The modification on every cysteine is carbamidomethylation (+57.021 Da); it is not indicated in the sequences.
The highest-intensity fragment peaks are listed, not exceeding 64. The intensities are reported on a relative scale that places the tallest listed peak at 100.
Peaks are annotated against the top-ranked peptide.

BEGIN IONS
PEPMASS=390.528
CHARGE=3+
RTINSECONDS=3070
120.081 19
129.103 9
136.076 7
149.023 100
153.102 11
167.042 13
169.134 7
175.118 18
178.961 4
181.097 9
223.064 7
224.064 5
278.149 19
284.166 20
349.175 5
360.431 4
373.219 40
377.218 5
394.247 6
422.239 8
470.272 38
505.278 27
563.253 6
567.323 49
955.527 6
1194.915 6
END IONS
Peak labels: 175.118 -> y1; 373.219 -> y3; 470.272 -> y4; 567.323 -> y5; 284.166 -> y5^2; 181.097 -> b2-H3PO4; 278.149 -> b3-H3PO4; 377.218 -> b4-H3PO4; 505.278 -> b5-H3PO4; 422.239 -> internal-PPVQ
Peptide call: T[Phospho]PPVQPPPTR
P(correct): 99%
Competing matches: none
Molecular formula: C49H81N14O17P
Monoisotopic mass: 1168.5642 Da
Explained intensity: 52%
Cleavages seen: 4 of 9
Protein: Centrosomal protein CCDC61 (CCDC61, Q9Y6R9)
Residues the ladder does not order: T1-Q5, P8-T9

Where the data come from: The biological source of the sample is Homo sapiens. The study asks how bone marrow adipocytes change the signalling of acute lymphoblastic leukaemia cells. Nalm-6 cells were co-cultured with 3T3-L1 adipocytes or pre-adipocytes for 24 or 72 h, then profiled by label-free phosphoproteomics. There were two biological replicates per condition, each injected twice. Sample details: strain: Nalm-6; material: leukaemia cells isolated from co-culture; health: acute lymphoblastic leukaemia; medium: RPMI 1640 with 10% FBS; extract: phosphopeptides (TiO2 enrichment). The sample was digested using trypsin. The mass spectrometer used for acquisition was Q Exactive.